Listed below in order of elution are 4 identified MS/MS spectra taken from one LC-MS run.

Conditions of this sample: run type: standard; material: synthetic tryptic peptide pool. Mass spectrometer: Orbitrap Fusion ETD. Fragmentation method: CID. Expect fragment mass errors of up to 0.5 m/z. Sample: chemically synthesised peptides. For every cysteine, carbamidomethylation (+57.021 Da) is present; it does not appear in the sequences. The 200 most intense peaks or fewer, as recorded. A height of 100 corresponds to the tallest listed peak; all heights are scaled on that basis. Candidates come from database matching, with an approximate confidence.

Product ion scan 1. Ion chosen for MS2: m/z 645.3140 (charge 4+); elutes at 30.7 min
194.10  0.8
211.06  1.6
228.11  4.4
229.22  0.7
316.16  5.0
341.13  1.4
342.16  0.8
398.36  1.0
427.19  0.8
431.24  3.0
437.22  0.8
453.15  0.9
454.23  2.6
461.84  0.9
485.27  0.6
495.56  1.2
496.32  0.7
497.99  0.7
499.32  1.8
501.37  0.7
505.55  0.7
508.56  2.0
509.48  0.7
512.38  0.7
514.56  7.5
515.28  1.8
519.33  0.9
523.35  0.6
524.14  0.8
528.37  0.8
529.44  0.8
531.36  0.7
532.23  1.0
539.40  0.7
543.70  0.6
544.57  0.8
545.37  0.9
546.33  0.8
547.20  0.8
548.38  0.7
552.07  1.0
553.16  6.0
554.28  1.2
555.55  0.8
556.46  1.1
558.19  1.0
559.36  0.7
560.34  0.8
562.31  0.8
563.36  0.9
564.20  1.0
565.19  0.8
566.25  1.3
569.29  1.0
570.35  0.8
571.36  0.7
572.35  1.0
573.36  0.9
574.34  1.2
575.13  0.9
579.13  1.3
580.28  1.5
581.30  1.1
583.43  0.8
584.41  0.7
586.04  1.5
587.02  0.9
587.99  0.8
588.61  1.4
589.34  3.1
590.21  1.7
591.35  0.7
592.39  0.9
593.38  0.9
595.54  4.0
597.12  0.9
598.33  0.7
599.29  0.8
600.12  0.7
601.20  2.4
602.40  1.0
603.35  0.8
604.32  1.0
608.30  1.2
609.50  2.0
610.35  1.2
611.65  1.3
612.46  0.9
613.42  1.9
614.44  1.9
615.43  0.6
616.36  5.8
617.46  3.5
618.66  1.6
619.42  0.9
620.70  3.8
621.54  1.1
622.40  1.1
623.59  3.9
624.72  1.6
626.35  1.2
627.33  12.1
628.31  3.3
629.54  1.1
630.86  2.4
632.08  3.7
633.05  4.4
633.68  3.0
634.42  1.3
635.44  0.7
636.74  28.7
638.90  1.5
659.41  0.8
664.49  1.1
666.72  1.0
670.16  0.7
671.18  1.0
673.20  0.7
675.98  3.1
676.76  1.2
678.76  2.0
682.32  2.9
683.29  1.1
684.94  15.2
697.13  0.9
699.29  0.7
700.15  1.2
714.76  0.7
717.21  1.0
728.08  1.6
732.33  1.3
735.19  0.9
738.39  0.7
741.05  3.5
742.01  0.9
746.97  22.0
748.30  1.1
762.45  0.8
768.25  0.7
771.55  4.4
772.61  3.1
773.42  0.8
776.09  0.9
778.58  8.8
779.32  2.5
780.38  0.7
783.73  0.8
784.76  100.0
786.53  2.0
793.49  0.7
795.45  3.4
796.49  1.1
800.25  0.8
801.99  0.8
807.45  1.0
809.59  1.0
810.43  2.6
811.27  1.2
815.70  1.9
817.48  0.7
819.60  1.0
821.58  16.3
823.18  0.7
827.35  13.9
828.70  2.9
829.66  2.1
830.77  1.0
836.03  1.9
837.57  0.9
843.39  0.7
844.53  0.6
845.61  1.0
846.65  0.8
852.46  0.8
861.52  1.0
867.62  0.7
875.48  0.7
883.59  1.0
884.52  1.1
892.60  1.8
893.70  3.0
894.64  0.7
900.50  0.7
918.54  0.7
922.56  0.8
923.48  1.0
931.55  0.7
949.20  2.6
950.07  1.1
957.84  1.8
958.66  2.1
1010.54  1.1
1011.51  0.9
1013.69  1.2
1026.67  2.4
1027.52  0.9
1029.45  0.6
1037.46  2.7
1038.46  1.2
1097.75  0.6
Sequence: VQLWHEEDSGHLHSQLEVSYGK
How sure: confident, 99%
Formula: C114H168N32O37
Bonds covered: 11 of 21
Neutral mass: 2577.227 Da
Residues whose order the peaks leave open: H5-E6, E7-D8, S9-H11, L12-H13, S14-Q15, E17-V18, S19-K22
Peak annotations: 228.11 b2 | 454.23 y4 | 627.33 b16-H2O+++ or b16-NH3+++ | 630.86 y11++ | 682.32 y6 | 683.29 y6 isotope | 684.94 y18+++ | 746.97 y19+++ | 771.55 y14++ | 778.58 y20-H2O+++ or y7-NH3 | 784.76 b13++ | 795.45 y7 | 796.49 y7 isotope | 827.35 y21+++ | 893.70 y16++ | 1026.67 y18++ | 1037.46 b8 | 1038.46 b8 isotope

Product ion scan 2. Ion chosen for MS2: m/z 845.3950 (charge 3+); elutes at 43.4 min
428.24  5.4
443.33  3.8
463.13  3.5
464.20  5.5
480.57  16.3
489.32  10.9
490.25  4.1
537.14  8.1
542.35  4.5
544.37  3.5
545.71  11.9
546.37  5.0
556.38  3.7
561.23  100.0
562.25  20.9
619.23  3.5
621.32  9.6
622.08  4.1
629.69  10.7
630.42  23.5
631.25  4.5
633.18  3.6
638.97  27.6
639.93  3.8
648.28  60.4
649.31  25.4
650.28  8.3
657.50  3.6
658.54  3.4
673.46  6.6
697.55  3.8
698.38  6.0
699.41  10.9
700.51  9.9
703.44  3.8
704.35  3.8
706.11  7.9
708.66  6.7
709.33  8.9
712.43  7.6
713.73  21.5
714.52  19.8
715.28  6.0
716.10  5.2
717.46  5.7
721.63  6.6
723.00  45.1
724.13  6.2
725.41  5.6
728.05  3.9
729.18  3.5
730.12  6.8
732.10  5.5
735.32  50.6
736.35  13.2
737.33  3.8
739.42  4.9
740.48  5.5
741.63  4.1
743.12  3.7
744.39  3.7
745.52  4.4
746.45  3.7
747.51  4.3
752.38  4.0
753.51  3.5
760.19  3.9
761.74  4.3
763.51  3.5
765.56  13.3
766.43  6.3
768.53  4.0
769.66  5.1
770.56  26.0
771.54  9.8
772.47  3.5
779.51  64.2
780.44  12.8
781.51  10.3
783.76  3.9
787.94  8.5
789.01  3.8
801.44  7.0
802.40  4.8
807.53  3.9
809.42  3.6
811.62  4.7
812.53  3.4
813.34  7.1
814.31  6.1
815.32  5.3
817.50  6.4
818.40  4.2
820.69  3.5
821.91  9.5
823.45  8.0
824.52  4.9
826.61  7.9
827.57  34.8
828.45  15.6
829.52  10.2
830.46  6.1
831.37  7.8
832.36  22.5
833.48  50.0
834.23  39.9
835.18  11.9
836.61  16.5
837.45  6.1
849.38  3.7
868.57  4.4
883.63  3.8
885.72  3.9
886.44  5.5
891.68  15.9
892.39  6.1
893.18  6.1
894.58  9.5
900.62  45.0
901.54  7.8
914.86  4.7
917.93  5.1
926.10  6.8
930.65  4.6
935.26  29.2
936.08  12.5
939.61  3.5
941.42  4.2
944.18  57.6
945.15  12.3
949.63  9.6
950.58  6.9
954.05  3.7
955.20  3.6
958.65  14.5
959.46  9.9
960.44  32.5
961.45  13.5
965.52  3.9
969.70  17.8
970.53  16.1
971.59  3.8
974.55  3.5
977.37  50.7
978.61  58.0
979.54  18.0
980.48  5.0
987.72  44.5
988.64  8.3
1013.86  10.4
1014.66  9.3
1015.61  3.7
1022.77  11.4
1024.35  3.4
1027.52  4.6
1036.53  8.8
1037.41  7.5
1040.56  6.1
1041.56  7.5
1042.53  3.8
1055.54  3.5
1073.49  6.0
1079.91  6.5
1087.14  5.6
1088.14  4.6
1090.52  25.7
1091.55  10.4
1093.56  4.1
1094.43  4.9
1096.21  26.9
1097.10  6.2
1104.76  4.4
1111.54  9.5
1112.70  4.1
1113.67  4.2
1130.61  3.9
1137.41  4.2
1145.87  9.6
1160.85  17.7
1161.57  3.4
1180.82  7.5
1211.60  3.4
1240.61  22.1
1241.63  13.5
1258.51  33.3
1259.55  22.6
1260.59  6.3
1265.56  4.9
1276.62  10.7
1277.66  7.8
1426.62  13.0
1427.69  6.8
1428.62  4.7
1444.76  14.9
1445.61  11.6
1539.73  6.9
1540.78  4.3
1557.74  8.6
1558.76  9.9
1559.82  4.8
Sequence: EDVFQQNHLFWLQNSSPSSDR
How sure: confident, 99%
Formula: C111H160N32O37
Bonds covered: 14 of 20
Neutral mass: 2533.163 Da
Residues whose order the peaks leave open: E1-D2, N7-L9, S18-R21
Peak annotations: 464.20 y4 | 489.32 y9++ | 545.71 y10++ | 561.23 y5 | 562.25 y5 isotope | 619.23 b5 | 629.69 b10++ or y11-H2O++ | 638.97 y11++ | 648.28 y6 | 649.31 y6 isotope | 723.00 b11++ | 735.32 y7 | 736.35 y7 isotope | 779.51 b12++ | 831.37 y8-H2O | 832.36 y8-NH3 | 849.38 y8 | 894.58 y15++ | 900.62 b14++ | 944.18 b15++ | 958.65 y16++ | 977.37 y9 | 978.61 b16-H2O++ | 987.72 b16++ | 1022.77 y17++ | 1090.52 y10 | 1091.55 y10 isotope | 1096.21 y18++ | 1111.54 b9 | 1112.70 b9 isotope | 1145.87 y19++ | 1258.51 b10 | 1259.55 b10 isotope | 1276.62 y11 | 1277.66 y11 isotope | 1426.62 b11-H2O | 1427.69 b11-H2O isotope | 1444.76 b11 | 1445.61 b11 isotope | 1557.74 b12 | 1558.76 b12 isotope

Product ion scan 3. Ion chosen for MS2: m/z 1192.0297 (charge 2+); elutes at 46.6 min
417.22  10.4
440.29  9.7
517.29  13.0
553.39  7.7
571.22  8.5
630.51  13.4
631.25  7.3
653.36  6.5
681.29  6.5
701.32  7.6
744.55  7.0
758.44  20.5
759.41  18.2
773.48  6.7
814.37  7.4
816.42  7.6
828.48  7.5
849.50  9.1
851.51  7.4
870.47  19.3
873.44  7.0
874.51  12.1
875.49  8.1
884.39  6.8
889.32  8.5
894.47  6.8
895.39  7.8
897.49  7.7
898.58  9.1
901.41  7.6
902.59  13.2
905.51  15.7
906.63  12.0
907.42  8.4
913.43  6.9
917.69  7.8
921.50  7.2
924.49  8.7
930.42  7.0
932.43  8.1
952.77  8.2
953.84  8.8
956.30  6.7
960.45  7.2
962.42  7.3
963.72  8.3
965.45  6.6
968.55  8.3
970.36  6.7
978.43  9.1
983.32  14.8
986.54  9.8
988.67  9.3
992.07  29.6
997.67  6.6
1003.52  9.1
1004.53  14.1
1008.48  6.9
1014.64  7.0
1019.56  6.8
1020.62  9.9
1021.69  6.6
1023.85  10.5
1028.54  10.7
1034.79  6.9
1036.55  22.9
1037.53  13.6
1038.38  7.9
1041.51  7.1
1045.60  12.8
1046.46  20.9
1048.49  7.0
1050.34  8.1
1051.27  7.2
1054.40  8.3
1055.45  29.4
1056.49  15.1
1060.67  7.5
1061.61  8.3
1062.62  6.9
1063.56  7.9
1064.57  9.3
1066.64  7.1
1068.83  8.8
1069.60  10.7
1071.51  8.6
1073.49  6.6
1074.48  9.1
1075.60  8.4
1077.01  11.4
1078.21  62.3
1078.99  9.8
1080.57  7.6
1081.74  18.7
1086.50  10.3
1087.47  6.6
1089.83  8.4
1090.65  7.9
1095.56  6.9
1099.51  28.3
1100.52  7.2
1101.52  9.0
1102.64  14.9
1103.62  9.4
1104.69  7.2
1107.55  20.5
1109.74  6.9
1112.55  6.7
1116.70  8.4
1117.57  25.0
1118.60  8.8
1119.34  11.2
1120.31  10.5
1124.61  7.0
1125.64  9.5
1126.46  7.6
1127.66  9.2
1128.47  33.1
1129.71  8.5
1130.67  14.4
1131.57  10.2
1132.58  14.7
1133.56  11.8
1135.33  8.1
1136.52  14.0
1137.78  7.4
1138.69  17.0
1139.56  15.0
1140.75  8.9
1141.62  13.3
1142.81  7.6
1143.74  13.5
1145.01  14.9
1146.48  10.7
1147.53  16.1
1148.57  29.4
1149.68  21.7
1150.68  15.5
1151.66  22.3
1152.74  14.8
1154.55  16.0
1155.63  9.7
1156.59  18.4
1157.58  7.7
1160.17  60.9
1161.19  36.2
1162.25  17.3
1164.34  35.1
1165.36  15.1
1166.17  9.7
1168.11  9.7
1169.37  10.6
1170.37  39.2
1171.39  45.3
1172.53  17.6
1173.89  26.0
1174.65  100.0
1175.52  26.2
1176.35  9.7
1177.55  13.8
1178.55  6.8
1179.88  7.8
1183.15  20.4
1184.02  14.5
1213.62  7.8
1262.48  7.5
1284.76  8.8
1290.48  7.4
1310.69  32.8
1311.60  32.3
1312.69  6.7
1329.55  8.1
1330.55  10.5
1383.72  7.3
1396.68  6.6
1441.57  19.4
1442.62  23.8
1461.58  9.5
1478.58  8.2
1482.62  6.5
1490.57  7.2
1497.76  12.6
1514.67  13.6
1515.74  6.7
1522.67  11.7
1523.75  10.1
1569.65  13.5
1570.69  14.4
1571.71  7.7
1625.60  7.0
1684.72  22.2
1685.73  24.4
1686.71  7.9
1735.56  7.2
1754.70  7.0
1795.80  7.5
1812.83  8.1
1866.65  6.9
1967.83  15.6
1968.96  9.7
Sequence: EVGDGLQDQMNCMM(ox)GALQELK
How sure: confident, 98%
Formula: C95H159N27O36S4
Bonds covered: 14 of 20
Neutral mass: 2382.045 Da
Residues whose order the peaks leave open: G3-D4, G5-L6, N11-C12, Q18-K21
Peak annotations: 440.29 b5-H2O | 517.29 y4 | 553.39 b6-H2O | 571.22 b6 | 630.51 y5 | 681.29 b7-H2O | 701.32 y6 | 758.44 y7 | 814.37 b8 | 905.51 y8 | 924.49 b9-H2O | 992.07 y17++ | 1019.56 y9-NH3 | 1036.55 y9 | 1037.53 y9 isotope | 1055.45 b10-H2O | 1073.49 b10 | 1078.21 y19++ | 1127.66 y20++ | 1183.15 p-H2O++ | 1310.69 y11 | 1311.60 y11 isotope | 1329.55 b12-H2O | 1330.55 b12-NH3 | 1441.57 y12 | 1461.58 b13-NH3 | 1478.58 b13 | 1569.65 y13 | 1570.69 y13 isotope | 1625.60 b14 | 1684.72 y14 | 1685.73 y14 isotope | 1735.56 b16-H2O | 1795.80 y15-NH3 | 1812.83 y15 | 1866.65 b17

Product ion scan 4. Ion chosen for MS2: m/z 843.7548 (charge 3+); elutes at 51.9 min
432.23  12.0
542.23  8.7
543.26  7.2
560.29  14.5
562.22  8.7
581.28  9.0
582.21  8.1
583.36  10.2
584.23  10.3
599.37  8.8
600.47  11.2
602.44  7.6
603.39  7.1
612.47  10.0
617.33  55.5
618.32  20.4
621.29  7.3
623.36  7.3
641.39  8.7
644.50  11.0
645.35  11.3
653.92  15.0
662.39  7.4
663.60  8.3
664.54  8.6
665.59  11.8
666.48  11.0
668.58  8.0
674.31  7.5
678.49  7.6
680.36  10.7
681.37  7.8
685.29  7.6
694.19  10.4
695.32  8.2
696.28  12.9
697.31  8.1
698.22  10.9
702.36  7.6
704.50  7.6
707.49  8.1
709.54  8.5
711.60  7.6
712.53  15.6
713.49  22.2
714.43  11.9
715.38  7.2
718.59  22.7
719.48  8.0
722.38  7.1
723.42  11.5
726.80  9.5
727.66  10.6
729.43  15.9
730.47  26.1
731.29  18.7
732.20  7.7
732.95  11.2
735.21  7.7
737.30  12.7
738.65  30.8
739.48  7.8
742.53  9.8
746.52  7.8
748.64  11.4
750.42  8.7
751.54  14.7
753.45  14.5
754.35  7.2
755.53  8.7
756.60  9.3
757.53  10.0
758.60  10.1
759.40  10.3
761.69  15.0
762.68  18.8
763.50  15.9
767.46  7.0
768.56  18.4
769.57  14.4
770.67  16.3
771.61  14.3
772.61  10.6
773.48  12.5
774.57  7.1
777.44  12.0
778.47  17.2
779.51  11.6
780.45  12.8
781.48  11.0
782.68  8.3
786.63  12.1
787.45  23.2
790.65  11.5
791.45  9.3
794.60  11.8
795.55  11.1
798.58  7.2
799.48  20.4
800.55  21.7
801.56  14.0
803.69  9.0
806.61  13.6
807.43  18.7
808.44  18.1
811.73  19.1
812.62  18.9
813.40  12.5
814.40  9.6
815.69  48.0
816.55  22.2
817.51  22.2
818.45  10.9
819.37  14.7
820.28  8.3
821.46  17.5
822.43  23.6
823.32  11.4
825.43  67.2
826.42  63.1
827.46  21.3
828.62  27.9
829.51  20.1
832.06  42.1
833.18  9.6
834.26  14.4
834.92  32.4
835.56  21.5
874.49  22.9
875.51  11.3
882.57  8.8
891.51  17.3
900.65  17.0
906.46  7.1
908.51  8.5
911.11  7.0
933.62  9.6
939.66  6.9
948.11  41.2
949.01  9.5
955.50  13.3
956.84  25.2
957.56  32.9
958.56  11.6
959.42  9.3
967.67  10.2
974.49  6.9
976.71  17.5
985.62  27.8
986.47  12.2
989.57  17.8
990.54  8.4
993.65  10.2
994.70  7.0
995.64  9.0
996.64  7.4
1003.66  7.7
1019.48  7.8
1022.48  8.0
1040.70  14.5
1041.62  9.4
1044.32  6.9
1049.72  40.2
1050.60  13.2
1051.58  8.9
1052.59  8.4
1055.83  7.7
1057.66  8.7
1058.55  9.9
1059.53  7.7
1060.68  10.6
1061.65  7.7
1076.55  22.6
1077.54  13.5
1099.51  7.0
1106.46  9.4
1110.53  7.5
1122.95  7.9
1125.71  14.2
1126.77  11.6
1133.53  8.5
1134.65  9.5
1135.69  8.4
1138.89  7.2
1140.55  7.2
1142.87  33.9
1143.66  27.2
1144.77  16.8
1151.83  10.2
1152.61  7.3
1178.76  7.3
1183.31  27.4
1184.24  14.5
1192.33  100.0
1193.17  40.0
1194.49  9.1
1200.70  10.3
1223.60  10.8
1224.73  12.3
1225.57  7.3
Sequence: LLPCHWVLDATFSDGSLGQWVK
How sure: fairly confident, 90%
Formula: C117H173N29O32S
Bonds covered: 16 of 21
Neutral mass: 2528.243 Da
Residues whose order the peaks leave open: L1-H5, A10-T11
Peak annotations: 432.23 y3 | 560.29 y4 | 612.47 y11++ | 617.33 y5 | 618.32 y5 isotope | 621.29 b5 | 730.47 y6 | 807.43 b6 | 817.51 y7 | 818.45 y7 isotope | 874.49 y8 | 875.51 y8 isotope | 906.46 b7 | 948.11 b17-H2O++ | 985.62 b18++ | 989.57 y9 | 990.54 y9 isotope | 1019.48 b8 | 1049.72 b19++ | 1076.55 y10 | 1077.54 y10 isotope | 1134.65 b9 | 1135.69 b9 isotope | 1142.87 b20++ | 1192.33 b21++ | 1223.60 y11